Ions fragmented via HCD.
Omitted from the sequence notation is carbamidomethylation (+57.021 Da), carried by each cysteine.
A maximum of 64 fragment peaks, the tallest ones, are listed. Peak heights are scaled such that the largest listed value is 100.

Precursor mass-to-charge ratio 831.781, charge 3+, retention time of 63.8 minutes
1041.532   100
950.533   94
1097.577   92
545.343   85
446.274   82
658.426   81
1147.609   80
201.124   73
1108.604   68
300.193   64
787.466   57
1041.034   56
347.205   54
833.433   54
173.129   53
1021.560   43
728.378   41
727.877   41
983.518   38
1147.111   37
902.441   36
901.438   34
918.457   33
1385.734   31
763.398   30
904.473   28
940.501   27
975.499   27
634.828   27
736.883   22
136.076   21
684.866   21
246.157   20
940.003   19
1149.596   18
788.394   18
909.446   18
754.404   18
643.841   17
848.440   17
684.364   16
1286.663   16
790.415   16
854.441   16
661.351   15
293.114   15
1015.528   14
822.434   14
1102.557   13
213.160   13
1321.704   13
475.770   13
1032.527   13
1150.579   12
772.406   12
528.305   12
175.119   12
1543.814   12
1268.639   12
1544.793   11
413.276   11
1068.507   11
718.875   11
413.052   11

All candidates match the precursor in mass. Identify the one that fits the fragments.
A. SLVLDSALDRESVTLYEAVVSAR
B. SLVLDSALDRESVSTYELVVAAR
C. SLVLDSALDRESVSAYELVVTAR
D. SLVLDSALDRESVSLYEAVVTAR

C = SLVLDSALDRESVSAYELVVTAR. Per candidate, the matched b and y ions number 17 for A, 19 for B, 26 for C and 22 for D.

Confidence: 0.99
Peak identities: 175.119 = y(1), 246.157 = y(2), 347.205 = y(3), 446.274 = y(4), 545.343 = y(5), 658.426 = y(6), 787.466 = y(7), 950.533 = y(8), 475.770 = y(8)^2, 1108.604 = y(10), 940.003 = y(17)^2, 983.518 = y(18)^2, 1041.034 = y(19)^2, 1097.577 = y(20)^2, 1147.111 = y(21)^2, 201.124 = b(2), 300.193 = b(3), 413.276 = b(4), 528.305 = b(5), 1286.663 = b(12), 643.841 = b(12)^2, 1385.734 = b(13), 736.883 = b(14)^2, 1543.814 = b(15), 772.406 = b(15)^2, 918.457 = b(17)^2, 1032.527 = y(19)-17^2, 634.828 = b(12)-18^2, 684.364 = b(13)-18^2, 727.877 = b(14)-18^2, 728.378 = b(14)-17^2, 763.398 = b(15)-18^2, 909.446 = b(17)-18^2, 1015.528 = b(19)-18^2, 173.129 = a(2), 213.160 = LV internal, 293.114 = YE internal, 136.076 = imm(Y), 684.866 = b(13)-18^2 iso1, 940.501 = y(17)^2 iso1, 1041.532 = y(19)^2 iso1, 1147.609 = y(21)^2 iso1